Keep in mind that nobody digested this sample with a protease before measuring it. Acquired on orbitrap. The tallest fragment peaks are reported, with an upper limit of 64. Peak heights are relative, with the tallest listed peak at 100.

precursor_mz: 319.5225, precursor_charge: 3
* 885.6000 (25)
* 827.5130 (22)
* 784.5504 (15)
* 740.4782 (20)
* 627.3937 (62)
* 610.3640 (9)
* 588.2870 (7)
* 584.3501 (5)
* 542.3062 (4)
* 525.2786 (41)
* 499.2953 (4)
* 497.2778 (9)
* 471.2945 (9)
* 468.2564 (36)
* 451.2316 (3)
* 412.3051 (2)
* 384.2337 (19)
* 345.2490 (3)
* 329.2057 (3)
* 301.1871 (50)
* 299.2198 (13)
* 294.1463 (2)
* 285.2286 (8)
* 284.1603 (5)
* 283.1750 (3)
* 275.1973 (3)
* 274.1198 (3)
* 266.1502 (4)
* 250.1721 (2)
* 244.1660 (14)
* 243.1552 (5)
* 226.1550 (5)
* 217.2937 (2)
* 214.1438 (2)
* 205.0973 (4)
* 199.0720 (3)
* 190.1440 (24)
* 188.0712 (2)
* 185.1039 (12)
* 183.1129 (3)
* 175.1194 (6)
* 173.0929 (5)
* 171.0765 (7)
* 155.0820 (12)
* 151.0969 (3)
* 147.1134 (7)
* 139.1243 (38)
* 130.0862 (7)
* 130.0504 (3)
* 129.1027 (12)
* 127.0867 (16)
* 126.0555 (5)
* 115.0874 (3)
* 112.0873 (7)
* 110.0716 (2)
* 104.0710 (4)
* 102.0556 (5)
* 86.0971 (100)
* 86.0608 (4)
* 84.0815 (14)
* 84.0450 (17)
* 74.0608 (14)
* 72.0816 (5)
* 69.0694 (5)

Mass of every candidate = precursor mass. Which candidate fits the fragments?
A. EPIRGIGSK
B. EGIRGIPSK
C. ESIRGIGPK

C, that is, ESIRGIGPK. In terms of matched b and y ions, the counts are 3 for A, 4 for B and 9 for C.

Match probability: 0.99
Marked peaks:
74.0608	y1++
84.0450	imm(E-H2O)
84.0815	imm(K-NH3)
86.0971	imm(L/I)
102.0556	a1
112.0873	imm(R-NH3)
127.0867	internal GP-CO
129.1027	y1-H2O
130.0862	y1-NH3
147.1134	y1
151.0969	y3++
155.0820	internal GP
199.0720	b2-H2O
226.1550	y2-H2O
244.1660	y2
283.1750	y3-H2O
284.1603	y3-NH3
301.1871	y3
384.2337	internal RGIG
468.2564	b4-H2O
471.2945	y5
525.2786	b5-H2O
610.3640	y6-NH3
627.3937	y6
740.4782	y7
827.5130	y8